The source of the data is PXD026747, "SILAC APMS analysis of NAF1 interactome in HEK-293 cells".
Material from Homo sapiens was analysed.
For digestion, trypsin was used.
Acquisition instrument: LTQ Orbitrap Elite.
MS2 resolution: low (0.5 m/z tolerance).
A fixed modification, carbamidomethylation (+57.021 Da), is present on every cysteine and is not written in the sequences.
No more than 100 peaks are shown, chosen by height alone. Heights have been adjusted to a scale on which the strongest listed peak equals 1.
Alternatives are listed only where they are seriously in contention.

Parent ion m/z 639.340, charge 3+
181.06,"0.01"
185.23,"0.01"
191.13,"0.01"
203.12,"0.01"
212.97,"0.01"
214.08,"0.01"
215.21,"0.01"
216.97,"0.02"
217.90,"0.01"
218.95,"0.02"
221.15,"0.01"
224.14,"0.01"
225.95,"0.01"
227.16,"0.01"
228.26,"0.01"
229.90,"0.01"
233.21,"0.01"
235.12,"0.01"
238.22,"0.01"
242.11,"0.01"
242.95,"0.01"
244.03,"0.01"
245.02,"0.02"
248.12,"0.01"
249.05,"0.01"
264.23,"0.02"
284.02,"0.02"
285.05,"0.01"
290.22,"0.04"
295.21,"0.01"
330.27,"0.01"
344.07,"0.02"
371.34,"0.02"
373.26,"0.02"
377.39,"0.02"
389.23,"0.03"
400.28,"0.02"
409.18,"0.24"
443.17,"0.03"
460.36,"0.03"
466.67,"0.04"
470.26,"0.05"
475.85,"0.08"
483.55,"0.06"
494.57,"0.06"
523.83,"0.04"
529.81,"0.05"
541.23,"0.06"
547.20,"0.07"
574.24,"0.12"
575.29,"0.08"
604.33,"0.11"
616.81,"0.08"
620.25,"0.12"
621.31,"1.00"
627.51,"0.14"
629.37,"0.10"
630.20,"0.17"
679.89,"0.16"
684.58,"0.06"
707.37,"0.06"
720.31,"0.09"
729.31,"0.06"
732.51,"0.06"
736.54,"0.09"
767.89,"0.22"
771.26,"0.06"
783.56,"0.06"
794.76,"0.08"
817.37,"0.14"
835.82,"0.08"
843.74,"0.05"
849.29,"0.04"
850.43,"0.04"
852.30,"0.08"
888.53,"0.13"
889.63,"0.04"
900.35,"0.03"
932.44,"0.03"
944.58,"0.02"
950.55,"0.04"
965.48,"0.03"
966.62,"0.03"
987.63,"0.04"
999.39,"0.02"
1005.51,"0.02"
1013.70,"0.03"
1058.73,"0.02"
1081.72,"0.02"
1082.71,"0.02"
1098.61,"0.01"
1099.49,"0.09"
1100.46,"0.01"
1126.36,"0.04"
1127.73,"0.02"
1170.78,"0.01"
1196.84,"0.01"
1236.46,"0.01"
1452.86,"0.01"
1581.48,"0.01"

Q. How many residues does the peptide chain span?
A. 18 residues in total.

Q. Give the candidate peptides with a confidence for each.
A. VLAGETLSVNDPPDVLDR[Label:13C(6)]
Estimated probability: 99%

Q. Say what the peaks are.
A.
409.18  y3
720.31  y6
817.37  y7
932.44  y8
466.67  y8++
523.83  y9++
616.81  y11++
470.26  b5
771.26  b8
1099.49  b11
541.23  b11-H2O++
1100.46  b11 M+1

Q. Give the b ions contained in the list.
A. b5, b8 and b11.